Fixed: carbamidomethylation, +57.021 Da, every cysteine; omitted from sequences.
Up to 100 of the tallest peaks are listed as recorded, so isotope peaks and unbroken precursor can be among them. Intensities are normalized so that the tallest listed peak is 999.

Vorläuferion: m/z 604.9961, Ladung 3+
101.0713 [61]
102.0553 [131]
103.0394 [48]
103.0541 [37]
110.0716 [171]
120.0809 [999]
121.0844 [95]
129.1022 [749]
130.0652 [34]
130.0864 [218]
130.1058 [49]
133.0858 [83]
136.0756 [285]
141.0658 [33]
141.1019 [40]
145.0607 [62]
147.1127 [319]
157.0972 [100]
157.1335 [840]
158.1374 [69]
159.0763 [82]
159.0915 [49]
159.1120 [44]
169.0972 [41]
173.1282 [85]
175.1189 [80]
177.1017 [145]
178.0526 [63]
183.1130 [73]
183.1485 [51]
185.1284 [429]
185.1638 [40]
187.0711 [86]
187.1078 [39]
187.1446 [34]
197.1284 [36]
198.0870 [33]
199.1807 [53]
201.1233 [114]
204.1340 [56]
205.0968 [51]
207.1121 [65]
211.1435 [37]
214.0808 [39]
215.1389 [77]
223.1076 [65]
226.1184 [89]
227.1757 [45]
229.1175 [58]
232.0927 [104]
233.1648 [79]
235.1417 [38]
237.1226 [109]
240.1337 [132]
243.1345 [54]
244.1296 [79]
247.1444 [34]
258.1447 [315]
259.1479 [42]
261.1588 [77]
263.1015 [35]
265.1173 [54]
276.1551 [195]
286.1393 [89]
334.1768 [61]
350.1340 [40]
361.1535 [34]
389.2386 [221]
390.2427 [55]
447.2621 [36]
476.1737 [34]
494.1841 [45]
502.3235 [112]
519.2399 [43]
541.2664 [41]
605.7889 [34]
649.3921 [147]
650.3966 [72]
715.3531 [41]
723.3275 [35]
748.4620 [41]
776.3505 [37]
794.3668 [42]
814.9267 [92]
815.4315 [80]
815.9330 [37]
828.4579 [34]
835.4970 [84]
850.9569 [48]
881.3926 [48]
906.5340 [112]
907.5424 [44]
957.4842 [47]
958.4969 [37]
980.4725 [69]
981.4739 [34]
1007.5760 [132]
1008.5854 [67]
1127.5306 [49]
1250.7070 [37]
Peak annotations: 102.0553 is imm. E, 120.0809 is imm. F, 121.0844 is imm. F 13C, 129.1022 is y1-H2O, 130.0864 is y1-NH3, 130.1058 is y1-H2O 13C, 141.0658 is int AS-H2O, 145.0607 is int SG, 147.1127 is y1, 157.1335 is a2, 158.1374 is a2 13C, 159.0763 is int AS, 159.1120 is int SV-CO, 169.0972 is int SV-H2O, 185.1284 is b2, 187.1078 is int SV, 199.1807 is int LL-CO, 214.0808 is int SGS-H2O, 215.1389 is int LE-CO, 227.1757 is int LL, 232.0927 is int SGS, 233.1648 is int FL-CO, 243.1345 is int LE, 244.1296 is int DK, 247.1444 is int VF, 258.1447 is y2-H2O, 259.1479 is y2-H2O 13C, 261.1588 is int FL, 263.1015 is int FD, 276.1551 is y2, 334.1768 is int SVF, 350.1340 is int SFD, 389.2386 is y3, 390.2427 is y3 13C, 447.2621 is int SVFL, 502.3235 is y4, 649.3921 is y5, 650.3966 is y5 13C, 748.4620 is y6, 814.9267 is y15 2+, 815.4315 is y15 2+ 13C, 815.9330 is y15 2+ 13C2, 835.4970 is y7, 906.5340 is y8, 907.5424 is y8 13C, 1007.5760 is y9, 1008.5854 is y9 13C, 1250.7070 is y11
Matches: {"LASGSFDKTASVFLLEK": "99%"}
Mods: none | Formula: C83H133N19O26 | Monoisotopic mass: 1811.9669 Da | Species: Homo sapiens | Measured neutral mass: 1811.966 Da | Residues whose order the peaks leave open: L1-A2, S3-F6, D7-K8

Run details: The sample analysed here came from Homo sapiens. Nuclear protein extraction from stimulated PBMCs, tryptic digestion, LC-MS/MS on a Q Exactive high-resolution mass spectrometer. Recorded for this sample: material: peripheral blood mononuclear cells; treatment: inflammatory stimulation; extract: nuclear proteins; method: Q Exactive LC-MS/MS. Digested with trypsin. Spectra were acquired by HCD fragmentation.